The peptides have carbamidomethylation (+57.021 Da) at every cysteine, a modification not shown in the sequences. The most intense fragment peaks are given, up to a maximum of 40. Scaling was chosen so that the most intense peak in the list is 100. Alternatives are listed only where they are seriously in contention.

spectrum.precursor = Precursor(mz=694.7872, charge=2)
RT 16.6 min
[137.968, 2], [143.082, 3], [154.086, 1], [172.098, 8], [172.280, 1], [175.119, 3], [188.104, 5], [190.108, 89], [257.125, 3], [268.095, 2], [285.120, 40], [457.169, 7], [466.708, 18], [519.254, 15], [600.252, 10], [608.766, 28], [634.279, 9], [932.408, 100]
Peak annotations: {"y1 +R": 175.12, "y4 +SQE": 519.25, "y5 +D": 634.28, "y8 +P[+15.9949]GQ": 932.41, "y8^2": 466.71, "y11^2 +P[+15.9949]GN": 608.77, "b5": 457.17, "y11-NH3^2": 600.25, "b3-H2O": 268.10, "internal P[+15.9949]GN": 285.12}
Ranking:
#1 GDP[+15.9949]GNP[+15.9949]GQDSQER (low)
Observed mass: 1387.560 Da

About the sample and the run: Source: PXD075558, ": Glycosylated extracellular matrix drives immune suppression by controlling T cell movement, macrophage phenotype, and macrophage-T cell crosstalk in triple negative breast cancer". Sampled organism(s): Homo sapiens. Protease: trypsin. Mass spectrometer used: Q Exactive.